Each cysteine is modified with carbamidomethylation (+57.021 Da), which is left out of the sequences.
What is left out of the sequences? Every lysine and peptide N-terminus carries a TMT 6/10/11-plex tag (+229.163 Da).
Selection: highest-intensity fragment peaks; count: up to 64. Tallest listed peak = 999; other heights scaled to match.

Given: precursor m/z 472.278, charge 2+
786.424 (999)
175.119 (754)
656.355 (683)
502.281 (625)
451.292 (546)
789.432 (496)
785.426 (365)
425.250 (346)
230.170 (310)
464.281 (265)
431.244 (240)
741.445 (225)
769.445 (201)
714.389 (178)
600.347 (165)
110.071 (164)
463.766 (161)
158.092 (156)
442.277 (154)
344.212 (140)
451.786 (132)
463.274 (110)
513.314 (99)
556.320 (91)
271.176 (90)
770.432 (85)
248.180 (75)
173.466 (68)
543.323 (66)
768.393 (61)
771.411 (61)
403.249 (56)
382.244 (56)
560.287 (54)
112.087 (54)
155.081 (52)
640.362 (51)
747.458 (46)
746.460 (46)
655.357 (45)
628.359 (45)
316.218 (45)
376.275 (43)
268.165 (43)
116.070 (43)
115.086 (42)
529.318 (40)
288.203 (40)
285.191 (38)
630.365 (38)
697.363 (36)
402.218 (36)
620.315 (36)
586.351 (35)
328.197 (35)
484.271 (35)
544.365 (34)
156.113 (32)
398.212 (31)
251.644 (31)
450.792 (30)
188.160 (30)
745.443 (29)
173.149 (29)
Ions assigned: y1 +R at 175.119, y2 +L at 288.203, y4 +PG at 442.277, y5 +A at 513.314, y6 +S at 600.347, b1 +N at 344.212, b2 +S at 431.244, b3 +A at 502.281, b5 +PG at 656.355, b6 +L at 769.445, y1-NH3 at 158.092, y2-NH3 at 271.176, y3-NH3 at 328.197, y4-NH3 at 425.250, b3-H2O at 484.271, a1 at 316.218, a2 at 403.249, a5 at 628.359, a6 at 741.445, p-H2O^2+ at 463.274, p-NH3^2+ at 463.766, internal-PG at 155.081, internal-PGL at 268.165, R-NH3 immonium at 112.087, tag ion at 230.170
Call: NSAPGLR - 0.99
PTMs: only the fixed ones
Elemental formula: C37[13C]4H71N12[15N]O12
Theoretical neutral mass: 942.5450 Da
Share of listed intensity explained: 51%
Backbone bonds with an ion: 5 of 6
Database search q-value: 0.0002
Taxon: Chaetomium thermophilum
Stretches of unproven order: P4-G5

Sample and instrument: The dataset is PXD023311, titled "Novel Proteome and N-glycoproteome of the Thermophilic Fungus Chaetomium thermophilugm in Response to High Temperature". Source species: Thermochaetoides thermophila. The sample: strain: CGMCC 3.17990; material: mycelium; medium: CCM medium; time: 3 days growth; temperature: 30, 50 and 55 °C mixed in one TMT set; fraction: 10. The protein sample was treated with trypsin for digestion. MS instrument: Q Exactive Plus | fragmentation: HCD.